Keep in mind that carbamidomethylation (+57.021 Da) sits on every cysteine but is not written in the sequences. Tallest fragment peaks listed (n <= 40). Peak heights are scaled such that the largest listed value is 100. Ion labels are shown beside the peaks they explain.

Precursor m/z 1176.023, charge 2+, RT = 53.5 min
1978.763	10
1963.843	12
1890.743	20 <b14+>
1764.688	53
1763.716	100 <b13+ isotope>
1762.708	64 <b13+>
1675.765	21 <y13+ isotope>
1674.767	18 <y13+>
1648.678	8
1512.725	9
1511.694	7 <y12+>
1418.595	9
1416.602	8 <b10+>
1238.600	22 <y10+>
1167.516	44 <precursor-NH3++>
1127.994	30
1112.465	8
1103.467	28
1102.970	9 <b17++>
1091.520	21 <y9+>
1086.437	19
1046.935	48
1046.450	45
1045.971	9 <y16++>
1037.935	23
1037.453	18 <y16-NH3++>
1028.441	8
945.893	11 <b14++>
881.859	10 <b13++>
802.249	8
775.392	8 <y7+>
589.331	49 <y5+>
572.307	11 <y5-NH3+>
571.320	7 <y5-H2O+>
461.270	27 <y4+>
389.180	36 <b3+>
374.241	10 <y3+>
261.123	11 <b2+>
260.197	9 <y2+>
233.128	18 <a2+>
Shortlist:
  PYQCQYCIFRCADQSNLK - very strong, 99%
Elemental formula: C100H151N29O31S3
Calculated mass: 2350.0293 Da
Backbone bonds with an ion: 13 of 17
Protein's organism: Homo sapiens

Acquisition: The origin of the sample is Homo sapiens. Digestion enzyme: trypsin. Dissociation method: HCD.